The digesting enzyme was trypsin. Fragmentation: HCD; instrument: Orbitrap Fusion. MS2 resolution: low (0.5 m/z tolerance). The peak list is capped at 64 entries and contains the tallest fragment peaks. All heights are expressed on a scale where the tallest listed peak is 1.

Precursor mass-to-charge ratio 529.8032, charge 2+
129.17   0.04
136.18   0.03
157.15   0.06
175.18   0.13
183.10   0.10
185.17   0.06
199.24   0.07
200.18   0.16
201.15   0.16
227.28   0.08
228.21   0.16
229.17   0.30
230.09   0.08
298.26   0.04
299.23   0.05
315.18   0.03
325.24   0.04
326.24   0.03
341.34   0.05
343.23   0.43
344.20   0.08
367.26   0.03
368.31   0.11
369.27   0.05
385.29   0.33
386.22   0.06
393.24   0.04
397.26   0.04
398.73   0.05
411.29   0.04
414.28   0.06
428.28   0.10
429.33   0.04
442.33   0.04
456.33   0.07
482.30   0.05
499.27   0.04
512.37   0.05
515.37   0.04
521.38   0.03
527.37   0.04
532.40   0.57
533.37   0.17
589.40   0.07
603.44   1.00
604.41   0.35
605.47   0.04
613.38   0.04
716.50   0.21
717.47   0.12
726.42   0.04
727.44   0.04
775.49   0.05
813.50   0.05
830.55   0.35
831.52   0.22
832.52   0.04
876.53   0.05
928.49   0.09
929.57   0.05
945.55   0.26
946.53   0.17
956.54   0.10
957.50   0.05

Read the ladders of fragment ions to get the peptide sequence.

At charge 2+, a precursor m/z of 529.8032 gives a neutral mass of 1057.592 Da.

Series: y; read from: C-terminus; start: water plus a proton (19.018):
y1 175.18: +156.16 = R
y3 385.29: +210.11 = perhaps L/I + P (order unknown)
y4 532.40: +147.11 = F
y5 603.44: +71.04 = A
y6 716.50: +113.06 = L/I
y7 830.55: +114.05 = N
y8 945.55: +115.00 = D
MH+ minus the last y ion: 113.05 = L/I

Series: b; read from: N-terminus; start: a proton (1.007):
b2 229.17: +228.16 = perhaps D + L/I, or E + V, or M + P, or N + N (order unknown)
b3 343.23: +114.06 = N
b4 456.33: +113.10 = L/I
b5 527.37: +71.04 = A

Together the steps give LDNLAF<210.11>R, with each open stretch written as its mass. L is written for L/I.

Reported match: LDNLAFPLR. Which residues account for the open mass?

Gap 210.11 -> PL (210.137)
The whole peptide comes to 1057.592 Da, against 1057.592 measured.

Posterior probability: 0.99
What each peak is: y5 at 603.44, y4 at 532.40, b3 at 343.23, y7 at 830.55, y5 iso1 at 604.41, y3 at 385.29, b2 at 229.17, y8 at 945.55, y7 iso1 at 831.52, y6 at 716.50, y8 iso1 at 946.53, y4 iso1 at 533.37, a2 at 201.15, y1 at 175.18, y6 iso1 at 717.47, y3-NH3 at 368.31, a4 at 428.28, y8-NH3 at 928.49, b4 at 456.33, y3 iso1 at 386.22, y1-H2O at 157.15, y7-NH3 at 813.50, y8-NH3 iso1 at 929.57, b3-H2O at 325.24, y4-NH3 at 515.37, b5 at 527.37, y3-H2O at 367.26, a3 at 315.18